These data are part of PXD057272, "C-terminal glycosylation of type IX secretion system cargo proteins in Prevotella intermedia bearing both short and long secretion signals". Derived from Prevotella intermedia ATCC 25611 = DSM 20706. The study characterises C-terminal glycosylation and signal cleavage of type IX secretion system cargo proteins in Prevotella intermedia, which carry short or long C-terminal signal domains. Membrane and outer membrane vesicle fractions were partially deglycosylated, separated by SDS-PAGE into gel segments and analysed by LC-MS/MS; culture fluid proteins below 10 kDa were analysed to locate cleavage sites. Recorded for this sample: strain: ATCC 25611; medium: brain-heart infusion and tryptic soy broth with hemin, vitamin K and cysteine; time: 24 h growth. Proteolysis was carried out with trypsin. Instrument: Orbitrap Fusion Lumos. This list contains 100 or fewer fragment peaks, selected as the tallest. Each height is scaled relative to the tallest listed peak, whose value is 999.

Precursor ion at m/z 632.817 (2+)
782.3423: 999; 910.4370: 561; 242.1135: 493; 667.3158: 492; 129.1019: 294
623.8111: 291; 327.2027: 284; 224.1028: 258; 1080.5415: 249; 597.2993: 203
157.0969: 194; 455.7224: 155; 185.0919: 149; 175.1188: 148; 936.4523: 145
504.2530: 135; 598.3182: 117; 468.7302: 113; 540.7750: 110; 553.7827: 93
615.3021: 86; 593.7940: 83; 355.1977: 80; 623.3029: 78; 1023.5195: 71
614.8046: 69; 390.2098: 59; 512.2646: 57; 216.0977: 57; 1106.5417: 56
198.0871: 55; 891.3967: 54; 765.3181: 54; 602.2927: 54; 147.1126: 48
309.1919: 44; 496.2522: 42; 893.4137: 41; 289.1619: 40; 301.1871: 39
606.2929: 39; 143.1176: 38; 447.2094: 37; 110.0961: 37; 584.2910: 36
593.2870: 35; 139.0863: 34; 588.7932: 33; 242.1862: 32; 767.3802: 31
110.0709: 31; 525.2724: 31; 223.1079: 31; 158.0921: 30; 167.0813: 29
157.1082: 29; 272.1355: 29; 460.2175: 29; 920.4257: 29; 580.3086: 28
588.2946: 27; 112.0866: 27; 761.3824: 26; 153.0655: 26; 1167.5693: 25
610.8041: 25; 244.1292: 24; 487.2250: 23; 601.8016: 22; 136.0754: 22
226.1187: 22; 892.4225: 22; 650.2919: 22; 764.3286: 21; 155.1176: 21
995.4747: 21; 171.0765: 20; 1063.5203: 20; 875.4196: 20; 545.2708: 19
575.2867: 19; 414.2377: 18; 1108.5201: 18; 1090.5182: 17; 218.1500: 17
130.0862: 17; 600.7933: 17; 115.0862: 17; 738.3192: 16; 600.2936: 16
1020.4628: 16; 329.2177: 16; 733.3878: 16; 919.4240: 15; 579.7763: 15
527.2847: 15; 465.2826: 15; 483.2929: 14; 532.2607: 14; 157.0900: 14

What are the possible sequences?
[Delta:H(2)C(2)]-ASGLKDYNTNR
Probability: 0.90

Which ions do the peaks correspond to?
782.3423 is y6, 910.4370 is y7, 242.1135 is b3, 667.3158 is y5, 623.8111 is precursor-H2O++, 327.2027 is a4, 224.1028 is b3-H2O, 1080.5415 is y9, 157.0969 is a2, 455.7224 is y7++, 185.0919 is b2, 175.1188 is y1, 504.2530 is y4, 598.3182 is b6, 540.7750 is y9++, 355.1977 is b4, 1023.5195 is y8, 390.2098 is y3, 512.2646 is y8++, 216.0977 is int. NT, 198.0871 is int. NT-H2O, 765.3181 is y6-NH3, 893.4137 is y7-NH3, 289.1619 is y2, 447.2094 is y7-NH3++, 584.2910 is y10++, 242.1862 is int. LK, 158.0921 is y1-NH3, 167.0813 is b2-H2O, 157.1082 is y1-H2O, 272.1355 is y2-NH3, 580.3086 is b6-H2O, 112.0866 is immonium R-NH3, 761.3824 is b7, 1167.5693 is y10, 244.1292 is int. KD, 487.2250 is y4-NH3, 136.0754 is immonium Y, 892.4225 is y7-H2O, 650.2919 is y5-NH3, 764.3286 is y6-H2O, 1063.5203 is y9-NH3, 875.4196 is b8, 575.2867 is y10-H2O++, 414.2377 is int. GLKD, 1090.5182 is b10, 733.3878 is a7, 465.2826 is b5-H2O, 483.2929 is b5, 532.2607 is y9-NH3++